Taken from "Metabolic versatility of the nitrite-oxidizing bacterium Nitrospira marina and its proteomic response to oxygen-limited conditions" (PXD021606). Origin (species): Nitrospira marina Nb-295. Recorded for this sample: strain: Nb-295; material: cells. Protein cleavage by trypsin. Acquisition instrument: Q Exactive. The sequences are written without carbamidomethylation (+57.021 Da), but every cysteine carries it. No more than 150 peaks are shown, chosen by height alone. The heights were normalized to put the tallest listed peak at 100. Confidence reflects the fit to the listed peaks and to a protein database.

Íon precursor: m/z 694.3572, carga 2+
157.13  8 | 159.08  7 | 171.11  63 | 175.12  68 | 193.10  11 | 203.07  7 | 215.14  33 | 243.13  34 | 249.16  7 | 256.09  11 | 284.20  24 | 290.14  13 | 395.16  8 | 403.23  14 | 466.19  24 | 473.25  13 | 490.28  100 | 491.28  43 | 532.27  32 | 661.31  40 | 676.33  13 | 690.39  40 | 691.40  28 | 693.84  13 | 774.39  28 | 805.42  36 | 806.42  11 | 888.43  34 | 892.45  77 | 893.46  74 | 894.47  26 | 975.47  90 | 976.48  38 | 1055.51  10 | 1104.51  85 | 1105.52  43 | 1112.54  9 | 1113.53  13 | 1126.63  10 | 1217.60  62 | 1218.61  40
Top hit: AVLESNLEEIDR
Match probability: 99%
Modifications: none | Chemical formula: C58H98N16O23 | Explained intensity: 55% | Backbone bonds with an ion: 10 of 11 | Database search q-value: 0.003 | Measured neutral mass: 1386.700 Da
Peak identities: 175.12: y1, 290.14: y2, 403.23: y3, 532.27: y4, 661.31: y5, 774.39: y6, 888.43: y7, 975.47: y8, 1104.51: y9, 1217.60: y10, 171.11: b2, 284.20: b3, 215.14: internal LE-CO, 243.13: internal LE, 976.48: y8 13C, 1105.52: y9 13C, 1218.61: y10 13C